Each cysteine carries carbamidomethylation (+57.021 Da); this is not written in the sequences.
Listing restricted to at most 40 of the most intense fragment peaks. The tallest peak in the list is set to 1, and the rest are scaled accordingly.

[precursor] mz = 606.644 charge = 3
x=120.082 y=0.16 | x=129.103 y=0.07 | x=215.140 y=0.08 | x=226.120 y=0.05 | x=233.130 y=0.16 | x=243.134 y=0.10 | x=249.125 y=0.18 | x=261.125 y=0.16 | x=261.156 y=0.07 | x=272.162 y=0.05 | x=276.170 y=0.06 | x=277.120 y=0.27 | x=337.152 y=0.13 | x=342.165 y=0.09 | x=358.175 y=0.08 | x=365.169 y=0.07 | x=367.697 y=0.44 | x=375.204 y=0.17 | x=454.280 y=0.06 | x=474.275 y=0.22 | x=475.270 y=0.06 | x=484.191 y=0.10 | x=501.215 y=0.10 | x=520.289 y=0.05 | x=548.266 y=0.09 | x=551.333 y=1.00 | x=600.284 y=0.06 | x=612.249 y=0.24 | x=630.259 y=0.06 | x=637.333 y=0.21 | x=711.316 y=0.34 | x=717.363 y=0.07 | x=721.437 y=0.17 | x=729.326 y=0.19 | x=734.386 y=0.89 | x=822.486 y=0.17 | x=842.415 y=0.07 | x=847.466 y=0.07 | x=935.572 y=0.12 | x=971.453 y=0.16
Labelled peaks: 261.156 y2 +NK; 375.204 y3 +N; 474.275 y4 +V; 637.333 y5 +Y; 734.386 y6 +P; 367.697 y6++; 847.466 y7 +L; 630.259 b5; 729.326 b6 +V; 842.415 b7 +L; 971.453 b8 +E; 129.103 y1-H2O; 358.175 y3-NH3; 717.363 y6-NH3; 337.152 b3-H2O; 484.191 b4-H2O; 612.249 b5-H2O; 711.316 b6-H2O; 215.140 int LE-CO; 226.120 int PQ; 233.130 int PY-CO; 243.134 int LE; 261.125 int PY; 501.215 int PQM[+15.9949]Q; 600.284 int PQM[+15.9949]QV
Candidate peptides:
- EPQM[+15.9949]QVLELPYVNNK - 99%
Chemical formula: C80H128N20O26S | Calculated monoisotopic mass: 1816.9029 Da | Share of listed intensity explained: 62% | Backbone bonds with an ion: 9 of 14 | From protein: Serpin B11 (SERPINB11, Q96P15) | Protein's organism: Homo sapiens | Residues whose order the peaks leave open: E1-Q5, N14-K15

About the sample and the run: The sample was taken from Homo sapiens. Peptides were generated by digestion with trypsin. Fragmentation mode: HCD.